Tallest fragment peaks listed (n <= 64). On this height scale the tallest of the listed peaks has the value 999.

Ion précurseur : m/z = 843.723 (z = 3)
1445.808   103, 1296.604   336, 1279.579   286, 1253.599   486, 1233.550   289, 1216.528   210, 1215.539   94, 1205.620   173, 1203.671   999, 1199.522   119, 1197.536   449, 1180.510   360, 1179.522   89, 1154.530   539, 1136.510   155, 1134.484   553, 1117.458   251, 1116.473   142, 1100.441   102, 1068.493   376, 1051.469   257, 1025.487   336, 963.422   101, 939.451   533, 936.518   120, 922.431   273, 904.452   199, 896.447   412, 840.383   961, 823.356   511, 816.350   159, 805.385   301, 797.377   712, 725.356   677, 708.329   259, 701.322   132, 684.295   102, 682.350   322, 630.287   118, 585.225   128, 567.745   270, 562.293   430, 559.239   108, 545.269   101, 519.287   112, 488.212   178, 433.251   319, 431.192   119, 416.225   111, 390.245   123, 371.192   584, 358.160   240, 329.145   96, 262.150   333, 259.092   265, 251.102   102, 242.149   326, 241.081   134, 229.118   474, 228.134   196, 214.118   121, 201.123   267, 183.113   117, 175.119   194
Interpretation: VNDGPFADFNGVVEEVDYEK[Carbamyl]SR (90%)
Modified residues: carbamylation on K20
Chemical formula: C110H161N29O40
Calculated mass: 2528.1456 Da
Backbone bonds with an ion: 18 of 21
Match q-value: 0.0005
Precursor neutral mass: 2528.147 Da
Order not shown by the fragments: G4-F6, N10-G11
Fragment ions: 175.12 y1 | 201.12 internal-VE-CO | 214.12 b2 | 229.12 internal-VE | 241.08 internal-EE-H2O | 259.09 internal-EE | 262.15 y2 | 329.15 b3 | 358.16 internal-VEE | 416.23 y3-NH3 | 431.19 internal-PFAD | 433.25 y3 | 545.27 y4-NH3 | 562.29 y4 | 630.29 b6 | 684.30 b7-NH3 | 701.32 b7 | 708.33 y5-NH3 | 725.36 y5 | 816.35 b8 | 823.36 y6-NH3 | 840.38 y6 | 922.43 y7-NH3 | 939.45 y7 | 963.42 b9 | 1051.47 y8-NH3 | 1068.49 y8 | 1116.47 b11-H2O | 1117.46 b11-NH3 | 1134.48 b11 | 1179.52 y9-H2O | 1180.51 y9-NH3 | 1197.54 y9 | 1215.54 y21²⁺ | 1216.53 b12-NH3 | 1233.55 b12 | 1279.58 y10-NH3 | 1296.60 y10

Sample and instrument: The digest was prepared with trypsin. Recorded with HCD fragmentation (instrument: Q Exactive HF).